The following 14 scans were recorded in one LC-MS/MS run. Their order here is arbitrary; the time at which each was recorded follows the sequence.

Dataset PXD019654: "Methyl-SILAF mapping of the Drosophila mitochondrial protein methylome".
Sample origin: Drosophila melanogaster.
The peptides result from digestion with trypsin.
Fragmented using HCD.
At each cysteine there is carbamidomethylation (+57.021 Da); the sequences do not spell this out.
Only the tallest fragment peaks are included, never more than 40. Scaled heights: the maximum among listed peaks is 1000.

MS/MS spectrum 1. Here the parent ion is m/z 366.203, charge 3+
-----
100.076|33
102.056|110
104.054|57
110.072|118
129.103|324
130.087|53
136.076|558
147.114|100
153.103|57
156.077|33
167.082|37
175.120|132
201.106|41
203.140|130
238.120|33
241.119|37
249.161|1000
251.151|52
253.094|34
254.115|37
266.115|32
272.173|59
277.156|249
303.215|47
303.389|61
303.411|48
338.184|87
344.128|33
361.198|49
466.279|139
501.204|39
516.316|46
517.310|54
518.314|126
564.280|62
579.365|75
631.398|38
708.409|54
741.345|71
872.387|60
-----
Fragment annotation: [(147.114, "y1 +K"), (303.215, "y2 +R"), (466.279, "y3 +Y"), (579.365, "y4 +L"), (708.409, "y5 +E"), (129.103, "y1-H2O"), (130.087, "y1-NH3"), (241.119, "b2-NH3"), (501.204, "b4-NH3"), (102.056, "immonium E"), (104.054, "immonium M"), (136.076, "immonium Y")]
Matches: {"KEMELYRK": "highly likely, 90%"}
Eluted at 49.1 min

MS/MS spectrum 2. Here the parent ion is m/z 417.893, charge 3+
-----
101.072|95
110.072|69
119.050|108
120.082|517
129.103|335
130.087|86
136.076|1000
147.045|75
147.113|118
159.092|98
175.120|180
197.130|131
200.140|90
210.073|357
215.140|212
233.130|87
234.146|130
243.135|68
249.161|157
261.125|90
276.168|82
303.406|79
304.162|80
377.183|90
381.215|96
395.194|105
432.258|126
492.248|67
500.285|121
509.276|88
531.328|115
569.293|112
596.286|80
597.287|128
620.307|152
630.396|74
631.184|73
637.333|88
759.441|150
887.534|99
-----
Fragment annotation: [(147.113, "y1 +K"), (234.146, "y2 +S"), (381.215, "y3 +F"), (509.276, "y4 +Q"), (637.333, "y5 +Q"), (243.135, "b2 +EL"), (129.103, "y1-H2O"), (130.087, "y1-NH3"), (492.248, "y4-NH3"), (620.307, "y5-NH3"), (215.140, "a2"), (101.072, "immonium Q"), (120.082, "immonium F")]
Matches: {"ELSTALQQFSK": "almost certain, 99%"}
Probably mixed in: YLEPYLKEVVKER [z=4] - y1 175.120, y2 304.162, y3 432.258, y4 531.328, y5 630.396, y6 759.441, y7 887.534
Eluted at 95.5 min

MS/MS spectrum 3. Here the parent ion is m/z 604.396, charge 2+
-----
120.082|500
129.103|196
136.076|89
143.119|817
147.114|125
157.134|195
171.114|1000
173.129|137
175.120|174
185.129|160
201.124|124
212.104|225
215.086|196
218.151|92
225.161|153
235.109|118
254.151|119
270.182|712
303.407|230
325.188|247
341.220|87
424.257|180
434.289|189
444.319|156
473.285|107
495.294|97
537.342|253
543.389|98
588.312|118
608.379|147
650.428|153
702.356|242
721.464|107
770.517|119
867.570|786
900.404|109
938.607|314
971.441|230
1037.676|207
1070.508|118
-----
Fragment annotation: [(147.114, "y1 +K"), (218.151, "y2 +A"), (444.319, "y4 +LI"), (543.389, "y5 +V"), (770.517, "y7 +NI"), (867.570, "y8 +P"), (434.289, "y8++"), (938.607, "y9 +A"), (1037.676, "y10 +V"), (171.114, "b2 +AV"), (270.182, "b3 +V"), (341.220, "b4 +A"), (129.103, "y1-H2O"), (201.124, "y2-NH3"), (143.119, "a2"), (157.134, "internal-IA-CO"), (185.129, "internal-IA"), (212.104, "internal-PN"), (325.188, "internal-PNI"), (424.257, "internal-PNIV"), (537.342, "internal-PNIVL"), (650.428, "internal-PNIVLI")]
Matches: {"AVVAPNIVLIAK": "almost certain, 99%"}
Eluted at 111.1 min

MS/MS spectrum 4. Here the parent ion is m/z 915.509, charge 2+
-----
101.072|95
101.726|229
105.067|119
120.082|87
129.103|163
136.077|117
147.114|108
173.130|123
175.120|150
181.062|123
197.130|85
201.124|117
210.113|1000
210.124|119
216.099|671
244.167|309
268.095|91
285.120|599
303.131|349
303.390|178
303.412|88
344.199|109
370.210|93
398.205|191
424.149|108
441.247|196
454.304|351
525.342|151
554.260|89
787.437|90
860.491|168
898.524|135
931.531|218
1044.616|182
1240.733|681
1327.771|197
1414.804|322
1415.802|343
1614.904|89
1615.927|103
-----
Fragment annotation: [(147.114, "y1 +K"), (244.167, "y2 +P"), (454.304, "y4 +PL"), (525.342, "y5 +A"), (860.491, "y8 +TSF"), (931.531, "y9 +A"), (1044.616, "y10 +I"), (1240.733, "y12 +PV"), (1327.771, "y13 +S"), (1414.804, "y14 +S"), (1614.904, "y16 +SI"), (216.099, "b2 +SQ"), (303.131, "b3 +S"), (129.103, "y1-H2O"), (285.120, "b3-H2O"), (398.205, "b4-H2O"), (173.130, "internal-SI-CO"), (197.130, "internal-PV"), (201.124, "internal-SI"), (101.072, "immonium Q"), (120.082, "immonium F"), (1415.802, "y14 13C")]
Matches: {"SQSISSPVIATSFAPLPK": "almost certain, 99%"}
Eluted at 116.0 min

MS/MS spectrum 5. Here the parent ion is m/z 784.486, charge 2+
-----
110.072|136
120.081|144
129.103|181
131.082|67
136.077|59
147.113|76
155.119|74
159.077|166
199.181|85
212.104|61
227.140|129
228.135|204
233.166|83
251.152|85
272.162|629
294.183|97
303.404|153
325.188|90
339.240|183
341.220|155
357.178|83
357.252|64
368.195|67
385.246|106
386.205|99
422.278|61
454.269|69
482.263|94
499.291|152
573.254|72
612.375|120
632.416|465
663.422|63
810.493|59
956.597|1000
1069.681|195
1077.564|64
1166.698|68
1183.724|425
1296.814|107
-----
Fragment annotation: [(147.113, "y1 +K"), (294.183, "y2 +F"), (422.278, "y3 +K"), (632.416, "y5 +PL"), (956.597, "y8 +PNI"), (1069.681, "y9 +L"), (1183.724, "y10 +N"), (1296.814, "y11 +I"), (159.077, "b2 +SA"), (272.162, "b3 +L"), (385.246, "b4 +I"), (499.291, "b5 +N"), (612.375, "b6 +L"), (129.103, "y1-H2O"), (1166.698, "y10-NH3"), (482.263, "b5-NH3"), (131.082, "a2"), (357.252, "a4"), (212.104, "internal-PN"), (228.135, "internal-IN"), (325.188, "internal-NLP"), (339.240, "internal-PLK"), (341.220, "internal-LIN"), (663.422, "internal-PNIPLK"), (120.081, "immonium F")]
Matches: {"SALINLPNIPLKFK": "almost certain, 99%"}
Eluted at 131.7 min

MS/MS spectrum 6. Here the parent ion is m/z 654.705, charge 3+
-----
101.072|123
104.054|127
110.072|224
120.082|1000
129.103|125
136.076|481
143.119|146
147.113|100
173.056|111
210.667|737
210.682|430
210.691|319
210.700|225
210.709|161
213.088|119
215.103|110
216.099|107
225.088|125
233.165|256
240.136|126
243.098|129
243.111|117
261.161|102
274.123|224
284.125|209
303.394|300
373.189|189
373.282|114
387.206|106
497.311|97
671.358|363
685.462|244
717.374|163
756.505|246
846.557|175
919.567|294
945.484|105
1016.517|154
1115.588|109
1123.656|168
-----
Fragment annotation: [(147.113, "y1 +K"), (373.282, "y3 +IL"), (685.462, "y6 +AQL"), (756.505, "y7 +A"), (919.567, "y8 +Y"), (1123.656, "y10 +GF"), (274.123, "b2 +IC"), (387.206, "b3 +I"), (671.358, "b7"), (129.103, "y1-H2O"), (373.189, "internal-CIV"), (101.072, "immonium Q"), (120.082, "immonium F"), (136.076, "immonium Y")]
Matches: {"ICIVGAGPAGFYAAQLILK": "almost certain, 99%"}
Eluted at 139.9 min

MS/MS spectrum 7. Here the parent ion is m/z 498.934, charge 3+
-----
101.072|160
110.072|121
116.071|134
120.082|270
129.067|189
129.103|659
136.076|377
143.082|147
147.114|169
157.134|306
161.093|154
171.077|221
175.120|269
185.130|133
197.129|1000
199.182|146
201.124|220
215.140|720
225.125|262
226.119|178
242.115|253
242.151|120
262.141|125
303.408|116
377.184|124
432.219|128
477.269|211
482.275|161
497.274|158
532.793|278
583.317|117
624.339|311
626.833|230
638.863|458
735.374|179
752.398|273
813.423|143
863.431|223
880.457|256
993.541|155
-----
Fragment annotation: [(147.114, "y1 +K"), (262.141, "y2 +D"), (477.269, "y4 +SK"), (624.339, "y5 +F"), (752.398, "y6 +Q"), (880.457, "y7 +Q"), (993.541, "y8 +L"), (497.274, "y8++"), (532.793, "y9++ +A"), (583.317, "y10++ +T"), (626.833, "y11++ +S"), (129.103, "y1-H2O"), (735.374, "y6-NH3"), (863.431, "y7-NH3"), (432.219, "y7-NH3++"), (225.125, "b2-H2O"), (215.140, "a2"), (157.134, "internal-AL-CO"), (185.130, "internal-AL"), (201.124, "internal-LS"), (242.151, "internal-LQ"), (101.072, "immonium Q"), (120.082, "immonium F")]
Matches: {"ELSTALQQFSKDK": "almost certain, 99%"}
Eluted at 91.6 min

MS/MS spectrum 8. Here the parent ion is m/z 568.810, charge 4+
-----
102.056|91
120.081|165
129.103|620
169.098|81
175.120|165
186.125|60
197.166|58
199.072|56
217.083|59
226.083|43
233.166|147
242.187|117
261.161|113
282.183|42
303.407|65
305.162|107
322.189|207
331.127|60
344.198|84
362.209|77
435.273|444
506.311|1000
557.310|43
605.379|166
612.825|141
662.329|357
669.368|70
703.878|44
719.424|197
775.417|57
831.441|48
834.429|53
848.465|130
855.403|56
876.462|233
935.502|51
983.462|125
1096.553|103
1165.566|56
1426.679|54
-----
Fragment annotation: [(175.120, "y1 +R"), (322.189, "y2 +F"), (435.273, "y3 +I"), (506.311, "y4 +A"), (605.379, "y5 +V"), (719.424, "y6 +N"), (848.465, "y7 +E"), (935.502, "y8 +S"), (242.187, "b2 +KL"), (612.825, "b11++"), (669.368, "b12++ +L"), (834.429, "b15++ +SEN"), (305.162, "y2-NH3"), (831.441, "y7-NH3"), (703.878, "b13-H2O++"), (169.098, "internal-PA"), (199.072, "internal-TD-H2O"), (217.083, "internal-TD"), (282.183, "internal-LPA"), (331.127, "internal-SEN"), (102.056, "immonium E"), (120.081, "immonium F")]
Matches: {"KLPAITDHGYQLSENVAIFR": "almost certain, 99%"}
Probably mixed in: IFTLPENFR [z=2] - b2 261.161, b3 362.209, y5 662.329, y6 775.417, y7 876.462
Eluted at 115.0 min

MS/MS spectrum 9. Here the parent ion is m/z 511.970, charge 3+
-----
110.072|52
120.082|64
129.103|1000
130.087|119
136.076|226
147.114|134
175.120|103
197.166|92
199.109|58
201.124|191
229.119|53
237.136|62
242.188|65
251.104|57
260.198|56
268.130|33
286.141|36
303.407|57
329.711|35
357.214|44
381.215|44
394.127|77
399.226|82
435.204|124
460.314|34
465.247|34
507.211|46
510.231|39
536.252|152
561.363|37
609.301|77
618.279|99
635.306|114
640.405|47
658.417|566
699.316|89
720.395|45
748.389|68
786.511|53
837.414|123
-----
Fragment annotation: [(147.114, "y1 +K"), (260.198, "y2 +L"), (460.314, "y4 +SL"), (561.363, "y5 +T"), (658.417, "y6 +P"), (329.711, "y6++"), (786.511, "y7 +K"), (242.188, "b2 +KI"), (357.214, "b3 +D"), (635.306, "b5 +YD"), (748.389, "b6 +I"), (129.103, "y1-H2O"), (130.087, "y1-NH3"), (640.405, "y6-H2O"), (618.279, "b5-NH3"), (720.395, "a6"), (268.130, "internal-PTS-H2O"), (286.141, "internal-PTS"), (394.127, "internal-DYD"), (399.226, "internal-PTSL"), (507.211, "internal-IDYD"), (136.076, "immonium Y")]
Matches: {"KIDYDIKPTSLLK": "almost certain, 99%"}
Probably mixed in: DIVHSGLDYTMER [z=3] - y1 175.120, b2 229.119, y3 435.204, b4 465.247, y4 536.252, b6 609.301, y5 699.316, b8 837.414
Eluted at 96.5 min

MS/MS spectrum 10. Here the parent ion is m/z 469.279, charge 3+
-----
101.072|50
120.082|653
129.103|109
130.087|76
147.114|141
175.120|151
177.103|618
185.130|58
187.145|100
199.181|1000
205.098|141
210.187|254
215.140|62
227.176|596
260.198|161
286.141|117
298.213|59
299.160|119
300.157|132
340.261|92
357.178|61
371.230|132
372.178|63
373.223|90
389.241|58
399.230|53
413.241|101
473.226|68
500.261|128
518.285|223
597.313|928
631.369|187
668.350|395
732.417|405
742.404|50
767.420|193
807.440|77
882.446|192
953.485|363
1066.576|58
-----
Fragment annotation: [(175.120, "y1 +R"), (500.261, "y4 +TSH"), (597.313, "y5 +P"), (299.160, "y5++"), (668.350, "y6 +A"), (767.420, "y7 +V"), (882.446, "y8 +D"), (953.485, "y9 +A"), (1066.576, "y10 +L"), (227.176, "b2 +LI"), (340.261, "b3 +I"), (199.181, "a2"), (185.130, "internal-LA"), (286.141, "internal-ADV"), (298.213, "internal-ILA"), (300.157, "internal-LAD"), (357.178, "internal-ADVA"), (413.241, "internal-ILAD")]
Matches: {"LIILADVAPTSHR": "almost certain, 99%"}
Eluted at 101.7 min

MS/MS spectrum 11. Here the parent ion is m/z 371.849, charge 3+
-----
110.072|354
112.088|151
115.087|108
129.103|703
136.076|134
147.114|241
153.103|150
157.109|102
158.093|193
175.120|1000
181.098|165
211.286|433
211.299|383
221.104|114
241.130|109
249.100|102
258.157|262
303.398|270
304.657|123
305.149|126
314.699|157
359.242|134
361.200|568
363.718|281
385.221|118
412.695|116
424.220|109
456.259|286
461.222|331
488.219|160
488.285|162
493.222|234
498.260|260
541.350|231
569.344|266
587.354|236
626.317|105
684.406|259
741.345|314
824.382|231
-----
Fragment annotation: [(175.120, "y1 +R"), (361.200, "y2 +W"), (498.260, "y3 +H"), (626.317, "y4 +Q"), (741.345, "y5 +D"), (493.222, "y7++ +PM(ox)"), (488.219, "b4"), (157.109, "y1-H2O"), (158.093, "y1-NH3"), (305.149, "y4-NH3++"), (824.382, "y6-CH4SO"), (461.222, "y7-CH4SO++"), (424.220, "b4-CH4SO"), (110.072, "immonium H"), (112.088, "immonium R-NH3")]
Matches: {"KPM(ox)DQHWR": "almost certain, 99%"}
Eluted at 39.1 min

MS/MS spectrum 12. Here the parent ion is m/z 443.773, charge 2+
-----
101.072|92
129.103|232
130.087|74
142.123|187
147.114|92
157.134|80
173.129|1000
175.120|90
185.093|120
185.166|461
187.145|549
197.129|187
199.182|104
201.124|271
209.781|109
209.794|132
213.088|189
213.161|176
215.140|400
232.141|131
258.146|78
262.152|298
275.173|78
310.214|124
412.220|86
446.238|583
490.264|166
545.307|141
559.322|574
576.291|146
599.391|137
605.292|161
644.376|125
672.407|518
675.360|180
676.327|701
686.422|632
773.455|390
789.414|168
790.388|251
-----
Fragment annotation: [(147.114, "y1 +K"), (275.173, "y2 +Q"), (446.238, "y4 +GN"), (559.322, "y5 +I"), (672.407, "y6 +I"), (773.455, "y7 +T"), (215.140, "b2 +IT"), (129.103, "y1-H2O"), (130.087, "y1-NH3"), (258.146, "y2-NH3"), (197.129, "b2-H2O"), (310.214, "b3-H2O"), (187.145, "a2"), (101.072, "immonium Q")]
Matches: {"ITIIGNQK": "almost certain, 99%"}
Probably mixed in: VLADLDSR [z=2] - y1 175.120, b2 213.161, y2 262.152, y4 490.264, y5 605.292, y6 676.327, y7 789.414
Eluted at 67.1 min

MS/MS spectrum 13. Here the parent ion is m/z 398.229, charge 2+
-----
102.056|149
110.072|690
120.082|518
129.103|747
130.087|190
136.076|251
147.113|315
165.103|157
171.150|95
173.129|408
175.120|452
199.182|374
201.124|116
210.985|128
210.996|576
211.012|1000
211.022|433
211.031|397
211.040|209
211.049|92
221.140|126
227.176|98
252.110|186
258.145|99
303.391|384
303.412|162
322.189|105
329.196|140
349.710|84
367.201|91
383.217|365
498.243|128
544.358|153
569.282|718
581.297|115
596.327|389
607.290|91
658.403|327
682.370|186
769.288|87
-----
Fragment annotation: [(175.120, "y1 +R"), (383.217, "y3 +HA"), (498.243, "y4 +D"), (569.282, "y5 +A"), (682.370, "y6 +L"), (227.176, "b2 +IL"), (199.182, "a2"), (110.072, "immonium H")]
Matches: {"ILADHAR": "almost certain, 98%"}
Eluted at 39.1 min

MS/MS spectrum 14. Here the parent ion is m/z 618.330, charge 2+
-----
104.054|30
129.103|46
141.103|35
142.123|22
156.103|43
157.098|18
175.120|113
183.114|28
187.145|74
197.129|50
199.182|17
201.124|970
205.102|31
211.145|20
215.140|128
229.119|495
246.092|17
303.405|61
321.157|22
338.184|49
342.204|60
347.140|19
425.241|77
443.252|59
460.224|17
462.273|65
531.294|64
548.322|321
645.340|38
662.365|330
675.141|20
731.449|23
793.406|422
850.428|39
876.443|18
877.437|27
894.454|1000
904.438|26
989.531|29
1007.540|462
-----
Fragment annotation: [(175.120, "y1 +R"), (338.184, "y2 +Y"), (548.322, "y4 +PL"), (662.365, "y5 +N"), (793.406, "y6 +M"), (894.454, "y7 +T"), (1007.540, "y8 +I"), (229.119, "b2 +DI"), (342.204, "b3 +I"), (443.252, "b4 +T"), (321.157, "y2-NH3"), (531.294, "y4-NH3"), (645.340, "y5-NH3"), (876.443, "y7-H2O"), (989.531, "y8-H2O"), (425.241, "b4-H2O"), (201.124, "a2"), (187.145, "internal-IT-CO"), (197.129, "internal-IT-H2O"), (211.145, "internal-PL"), (215.140, "internal-IT"), (246.092, "internal-MN"), (347.140, "internal-TMN"), (460.224, "internal-ITMN"), (104.054, "immonium M")]
Matches: {"DIITMNPLYR": "almost certain, 99%"}
Eluted at 113.6 min